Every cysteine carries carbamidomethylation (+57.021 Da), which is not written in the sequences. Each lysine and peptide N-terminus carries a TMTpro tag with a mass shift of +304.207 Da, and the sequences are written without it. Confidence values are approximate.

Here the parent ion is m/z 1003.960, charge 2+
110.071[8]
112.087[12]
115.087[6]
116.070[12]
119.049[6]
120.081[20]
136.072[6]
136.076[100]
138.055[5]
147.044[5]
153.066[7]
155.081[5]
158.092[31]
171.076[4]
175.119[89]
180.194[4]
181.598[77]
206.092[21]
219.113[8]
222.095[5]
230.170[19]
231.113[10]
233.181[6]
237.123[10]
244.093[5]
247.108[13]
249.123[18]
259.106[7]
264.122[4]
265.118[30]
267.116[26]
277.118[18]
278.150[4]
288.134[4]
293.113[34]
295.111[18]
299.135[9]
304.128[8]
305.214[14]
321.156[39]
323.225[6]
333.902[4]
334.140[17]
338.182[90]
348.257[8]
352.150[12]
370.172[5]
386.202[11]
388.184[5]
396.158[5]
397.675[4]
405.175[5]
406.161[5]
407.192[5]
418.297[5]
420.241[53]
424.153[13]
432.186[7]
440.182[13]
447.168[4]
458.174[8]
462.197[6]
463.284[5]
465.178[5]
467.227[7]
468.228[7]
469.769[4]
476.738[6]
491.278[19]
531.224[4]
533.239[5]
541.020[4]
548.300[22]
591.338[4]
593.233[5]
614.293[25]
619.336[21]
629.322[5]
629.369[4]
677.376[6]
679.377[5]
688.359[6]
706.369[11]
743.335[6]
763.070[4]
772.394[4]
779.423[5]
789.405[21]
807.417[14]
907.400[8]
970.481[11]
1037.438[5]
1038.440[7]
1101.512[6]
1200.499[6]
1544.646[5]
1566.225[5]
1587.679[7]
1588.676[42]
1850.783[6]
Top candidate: DAGASTYMYEFEYR 0.99
Modified residues: only the fixed ones; Chemical formula: C84[13C]7H128N18[15N]2O29S; Calculated mass: 2005.9052 Da; Intensity explained: 66%; Backbone bonds with an ion: 13 of 13; Observed mass: 2005.905 Da
Fragment annotation: y1 175.119; y2 338.182; y3 467.227; y4 614.293; y5 743.335; y7 1037.438; y8 1200.499; y13 1587.679; b1 420.241; b2 491.278; b3 548.300; b4 619.336; b5 706.369; b6 807.417; b7 970.481; b8 1101.512; y1-NH3 158.092; y2-NH3 321.156; b5-H2O 688.359; b6-H2O 789.405; a2 463.284; a4 591.338; a6 779.423; internal-TY-CO 237.123; internal-TY-H2O 247.108; internal-EF-CO 249.123; internal-EF-H2O 259.106; internal-TY 265.118; internal-YM-CO 267.116; internal-EF 277.118; internal-YE 293.113; internal-YM 295.111; internal-STY-H2O 334.140; internal-STY 352.150; internal-TYM 396.158; internal-EFE 406.161; internal-MYE 424.153; internal-YEF 440.182; internal-YMY 458.174; imm(R-NH3) 112.087; imm(F) 120.081; imm(Y) 136.076; intact tag 305.214

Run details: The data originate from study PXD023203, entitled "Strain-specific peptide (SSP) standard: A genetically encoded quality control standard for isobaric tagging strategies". The sample is from Mus musculus. A TMTpro 16-plex reference sample built from liver proteomes of eight genetically divergent mouse strains serves as a standard to measure reporter-ion interference, using peptides carrying strain-specific missense variants. The same mixed standard was injected in triplicate with three acquisition methods (high-resolution MS2, SPS-MS3, real-time-search MS3), each with and without FAIMS ion mobility. The sample: material: liver; mixed channels: liver from 8 mouse strains (129S1/SvImJ, A/J, C57BL/6J, CAST/EiJ, NOD/ShiLtJ, NZO/HlLtJ, PWK/PhJ, WSB/EiJ). Protease for the digest: trypsin. Mass spectrometer: Orbitrap Eclipse. Fragmentation method: HCD.